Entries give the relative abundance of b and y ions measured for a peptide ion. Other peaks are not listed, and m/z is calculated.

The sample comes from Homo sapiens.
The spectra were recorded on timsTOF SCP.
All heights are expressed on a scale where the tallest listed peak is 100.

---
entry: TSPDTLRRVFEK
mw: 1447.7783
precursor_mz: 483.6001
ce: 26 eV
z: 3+
peakList:
  - mz: 423.224
    intensity: 31
    ann: "y3"
  - mz: 524.817
    intensity: 62
    ann: "y8^2"
  - mz: 582.330
    intensity: 31
    ann: "y9^2"
  - mz: 630.857
    intensity: 100
    ann: "y10^2"
  - mz: 674.373
    intensity: 58
    ann: "y11^2"
  - mz: 678.393
    intensity: 24
    ann: "y5"

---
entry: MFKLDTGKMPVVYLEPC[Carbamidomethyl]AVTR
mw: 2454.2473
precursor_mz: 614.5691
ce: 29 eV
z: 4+
peakList:
  - mz: 279.116
    intensity: 44
    ann: "b2"
  - mz: 352.181
    intensity: 86
    ann: "y6^2"
  - mz: 375.235
    intensity: 51
    ann: "y3"
  - mz: 407.211
    intensity: 60
    ann: "b3"
  - mz: 446.272
    intensity: 66
    ann: "y4"
  - mz: 520.295
    intensity: 56
    ann: "b4"
  - mz: 575.293
    intensity: 100
    ann: "b10^2"
  - mz: 606.303
    intensity: 39
    ann: "y5"
  - mz: 624.828
    intensity: 100
    ann: "b11^2"
  - mz: 674.362
    intensity: 26
    ann: "b12^2"
  - mz: 702.371
    intensity: 42
    ann: "y12^2"
  - mz: 703.356
    intensity: 44
    ann: "y6"
  - mz: 755.893
    intensity: 28
    ann: "b13^2"
  - mz: 832.398
    intensity: 39
    ann: "y7"
  - mz: 921.486
    intensity: 55
    ann: "b8"

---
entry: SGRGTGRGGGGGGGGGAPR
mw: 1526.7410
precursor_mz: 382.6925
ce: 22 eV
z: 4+
peakList:
  - mz: 400.230
    intensity: 33
    ann: "y4"
  - mz: 457.252
    intensity: 21
    ann: "y5"
  - mz: 479.234
    intensity: 100
    ann: "b12^2"
  - mz: 507.745
    intensity: 45
    ann: "b13^2"
  - mz: 571.295
    intensity: 27
    ann: "y7"

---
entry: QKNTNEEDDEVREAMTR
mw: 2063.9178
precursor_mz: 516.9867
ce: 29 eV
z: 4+
peakList:
  - mz: 276.167
    intensity: 22
    ann: "y2"
  - mz: 371.204
    intensity: 21
    ann: "b3"
  - mz: 382.198
    intensity: 25
    ann: "y6^2"
  - mz: 407.207
    intensity: 24
    ann: "y3"
  - mz: 431.732
    intensity: 22
    ann: "y7^2"
  - mz: 472.251
    intensity: 26
    ann: "b4"
  - mz: 478.244
    intensity: 23
    ann: "y4"
  - mz: 496.253
    intensity: 39
    ann: "y8^2"
  - mz: 553.767
    intensity: 25
    ann: "y9^2"
  - mz: 607.287
    intensity: 18
    ann: "y5"
  - mz: 611.280
    intensity: 100
    ann: "y10^2"
  - mz: 675.801
    intensity: 53
    ann: "y11^2"
  - mz: 715.337
    intensity: 3
    ann: "b6"
  - mz: 740.323
    intensity: 4
    ann: "y12^2"
  - mz: 797.344
    intensity: 22
    ann: "y13^2"
  - mz: 847.868
    intensity: 17
    ann: "y14^2"
  - mz: 904.889
    intensity: 26
    ann: "y15^2"

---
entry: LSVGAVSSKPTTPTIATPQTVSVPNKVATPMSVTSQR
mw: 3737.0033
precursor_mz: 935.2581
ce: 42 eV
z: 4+
peakList:
  - mz: 453.229
    intensity: 48
    ann: "y8^2"
  - mz: 527.319
    intensity: 86
    ann: "b6"
  - mz: 564.817
    intensity: 57
    ann: "b12^2"
  - mz: 590.326
    intensity: 29
    ann: "y5"
  - mz: 614.351
    intensity: 80
    ann: "b7"
  - mz: 663.867
    intensity: 100
    ann: "b14^2"
  - mz: 701.383
    intensity: 60
    ann: "b8"
  - mz: 720.409
    intensity: 52
    ann: "b15^2"
  - mz: 755.927
    intensity: 63
    ann: "b16^2"
  - mz: 806.451
    intensity: 53
    ann: "b17^2"
  - mz: 829.478
    intensity: 51
    ann: "b9"
  - mz: 905.451
    intensity: 74
    ann: "y8"
  - mz: 1006.499
    intensity: 26
    ann: "y9"

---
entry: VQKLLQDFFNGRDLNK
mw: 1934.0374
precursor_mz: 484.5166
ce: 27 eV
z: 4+
peakList:
  - mz: 261.156
    intensity: 34
    ann: "y2"
  - mz: 356.229
    intensity: 58
    ann: "b3"
  - mz: 374.240
    intensity: 58
    ann: "y3"
  - mz: 469.313
    intensity: 39
    ann: "b4"
  - mz: 482.254
    intensity: 82
    ann: "y8^2"
  - mz: 489.267
    intensity: 10
    ann: "y4"
  - mz: 582.397
    intensity: 41
    ann: "b5"
  - mz: 613.302
    intensity: 100
    ann: "y10^2"
  - mz: 617.335
    intensity: 35
    ann: "b10^2"
  - mz: 702.389
    intensity: 49
    ann: "y6"
  - mz: 781.410
    intensity: 33
    ann: "b13^2"
  - mz: 816.432
    intensity: 32
    ann: "y7"
  - mz: 963.501
    intensity: 34
    ann: "y8"

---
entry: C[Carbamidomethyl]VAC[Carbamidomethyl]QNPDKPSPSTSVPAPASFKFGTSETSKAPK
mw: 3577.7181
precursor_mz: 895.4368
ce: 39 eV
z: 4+
peakList:
  - mz: 244.166
    intensity: 47
    ann: "y2"
  - mz: 260.106
    intensity: 61
    ann: "b2"
  - mz: 315.203
    intensity: 11
    ann: "y3"
  - mz: 331.143
    intensity: 95
    ann: "b3"
  - mz: 491.174
    intensity: 56
    ann: "b4"
  - mz: 576.798
    intensity: 86
    ann: "y11^2"
  - mz: 619.233
    intensity: 38
    ann: "b5"
  - mz: 629.271
    intensity: 9
    ann: "b11^2"
  - mz: 714.380
    intensity: 75
    ann: "y13^2"
  - mz: 733.276
    intensity: 55
    ann: "b6"
  - mz: 841.941
    intensity: 100
    ann: "y16^2"
  - mz: 847.452
    intensity: 59
    ann: "y8"
  - mz: 925.986
    intensity: 46
    ann: "y18^2"
  - mz: 1005.521
    intensity: 35
    ann: "y10"
  - mz: 1161.602
    intensity: 61
    ann: "y23^2"
  - mz: 1257.535
    intensity: 81
    ann: "b11"

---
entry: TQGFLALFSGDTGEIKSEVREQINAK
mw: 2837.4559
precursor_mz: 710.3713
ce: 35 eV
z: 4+
peakList:
  - mz: 218.150
    intensity: 45
    ann: "y2"
  - mz: 230.114
    intensity: 67
    ann: "b2"
  - mz: 287.135
    intensity: 89
    ann: "b3"
  - mz: 332.193
    intensity: 100
    ann: "y3"
  - mz: 434.203
    intensity: 48
    ann: "b4"
  - mz: 445.277
    intensity: 63
    ann: "y4"
  - mz: 479.277
    intensity: 61
    ann: "y8^2"
  - mz: 543.799
    intensity: 86
    ann: "y9^2"
  - mz: 547.287
    intensity: 27
    ann: "b5"
  - mz: 573.336
    intensity: 57
    ann: "y5"
  - mz: 587.315
    intensity: 50
    ann: "y10^2"
  - mz: 618.325
    intensity: 8
    ann: "b6"
  - mz: 651.362
    intensity: 39
    ann: "y11^2"
  - mz: 702.378
    intensity: 49
    ann: "y6"
  - mz: 707.904
    intensity: 52
    ann: "y12^2"
  - mz: 731.409
    intensity: 40
    ann: "b7"
  - mz: 851.460
    intensity: 43
    ann: "y15^2"
  - mz: 908.974
    intensity: 79
    ann: "y16^2"
  - mz: 937.484
    intensity: 62
    ann: "y17^2"
  - mz: 981.000
    intensity: 61
    ann: "y18^2"
  - mz: 1146.595
    intensity: 20
    ann: "y21^2"
  - mz: 1173.622
    intensity: 32
    ann: "y10"

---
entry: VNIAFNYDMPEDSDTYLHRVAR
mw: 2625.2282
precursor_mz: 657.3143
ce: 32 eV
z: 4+
peakList:
  - mz: 214.119
    intensity: 19
    ann: "b2"
  - mz: 246.156
    intensity: 28
    ann: "y2"
  - mz: 327.203
    intensity: 25
    ann: "b3"
  - mz: 345.224
    intensity: 3
    ann: "y3"
  - mz: 398.240
    intensity: 24
    ann: "b4"
  - mz: 457.770
    intensity: 10
    ann: "y7^2"
  - mz: 501.326
    intensity: 14
    ann: "y4"
  - mz: 508.293
    intensity: 39
    ann: "y8^2"
  - mz: 545.308
    intensity: 24
    ann: "b5"
  - mz: 565.807
    intensity: 22
    ann: "y9^2"
  - mz: 609.323
    intensity: 24
    ann: "y10^2"
  - mz: 638.385
    intensity: 27
    ann: "y5"
  - mz: 659.351
    intensity: 13
    ann: "b6"
  - mz: 666.836
    intensity: 49
    ann: "y11^2"
  - mz: 731.358
    intensity: 47
    ann: "y12^2"
  - mz: 779.884
    intensity: 100
    ann: "y13^2"
  - mz: 822.414
    intensity: 16
    ann: "b7"
  - mz: 845.404
    intensity: 18
    ann: "y14^2"
  - mz: 902.918
    intensity: 19
    ann: "y15^2"
  - mz: 937.441
    intensity: 16
    ann: "b8"
  - mz: 984.449
    intensity: 17
    ann: "y16^2"
  - mz: 1015.580
    intensity: 15
    ann: "y8"
  - mz: 1041.471
    intensity: 18
    ann: "y17^2"
  - mz: 1115.005
    intensity: 10
    ann: "y18^2"
  - mz: 1217.639
    intensity: 17
    ann: "y10"

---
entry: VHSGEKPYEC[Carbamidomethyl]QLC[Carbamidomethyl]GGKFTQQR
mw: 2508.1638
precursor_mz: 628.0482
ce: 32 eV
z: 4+
peakList:
  - mz: 237.135
    intensity: 41
    ann: "b2"
  - mz: 303.178
    intensity: 15
    ann: "y2"
  - mz: 324.167
    intensity: 12
    ann: "b3"
  - mz: 381.188
    intensity: 15
    ann: "b4"
  - mz: 404.227
    intensity: 36
    ann: "y6^2"
  - mz: 431.236
    intensity: 49
    ann: "y3"
  - mz: 461.249
    intensity: 24
    ann: "y8^2"
  - mz: 510.231
    intensity: 46
    ann: "b5"
  - mz: 532.284
    intensity: 3
    ann: "y4"
  - mz: 541.264
    intensity: 27
    ann: "y9^2"
  - mz: 594.261
    intensity: 30
    ann: "b10^2"
  - mz: 597.806
    intensity: 24
    ann: "y10^2"
  - mz: 638.326
    intensity: 18
    ann: "b6"
  - mz: 658.290
    intensity: 31
    ann: "b11^2"
  - mz: 661.835
    intensity: 30
    ann: "y11^2"
  - mz: 679.352
    intensity: 100
    ann: "y5"
  - mz: 714.832
    intensity: 30
    ann: "b12^2"
  - mz: 741.851
    intensity: 24
    ann: "y12^2"
  - mz: 794.848
    intensity: 29
    ann: "b13^2"
  - mz: 806.372
    intensity: 12
    ann: "y13^2"
  - mz: 807.447
    intensity: 18
    ann: "y6"
  - mz: 823.359
    intensity: 21
    ann: "b14^2"
  - mz: 851.869
    intensity: 16
    ann: "b15^2"
  - mz: 864.469
    intensity: 9
    ann: "y7"
  - mz: 887.904
    intensity: 41
    ann: "y14^2"
  - mz: 915.917
    intensity: 3
    ann: "b16^2"
  - mz: 921.490
    intensity: 40
    ann: "y8"
  - mz: 936.430
    intensity: 24
    ann: "y15^2"
  - mz: 989.451
    intensity: 6
    ann: "b17^2"
  - mz: 1000.477
    intensity: 8
    ann: "y16^2"
  - mz: 1027.484
    intensity: 14
    ann: "b9"
  - mz: 1081.521
    intensity: 8
    ann: "y9"
  - mz: 1194.605
    intensity: 9
    ann: "y10"

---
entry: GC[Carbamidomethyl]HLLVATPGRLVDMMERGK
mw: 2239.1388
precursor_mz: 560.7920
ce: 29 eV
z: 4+
peakList:
  - mz: 355.118
    intensity: 74
    ann: "b3"
  - mz: 360.235
    intensity: 72
    ann: "y3"
  - mz: 468.202
    intensity: 94
    ann: "b4"
  - mz: 489.278
    intensity: 46
    ann: "y4"
  - mz: 581.286
    intensity: 49
    ann: "b5"
  - mz: 581.811
    intensity: 24
    ann: "b11^2"
  - mz: 620.318
    intensity: 72
    ann: "y5"
  - mz: 646.334
    intensity: 14
    ann: "y11^2"
  - mz: 680.355
    intensity: 100
    ann: "b6"
  - mz: 694.860
    intensity: 64
    ann: "y12^2"
  - mz: 745.384
    intensity: 64
    ann: "y13^2"
  - mz: 745.401
    intensity: 58
    ann: "b14^2"
  - mz: 751.359
    intensity: 35
    ann: "y6"
  - mz: 751.392
    intensity: 48
    ann: "b7"
  - mz: 780.903
    intensity: 60
    ann: "y14^2"
  - mz: 810.921
    intensity: 84
    ann: "b15^2"
  - mz: 866.386
    intensity: 41
    ann: "y7"
  - mz: 876.441
    intensity: 11
    ann: "b16^2"
  - mz: 965.454
    intensity: 24
    ann: "y8"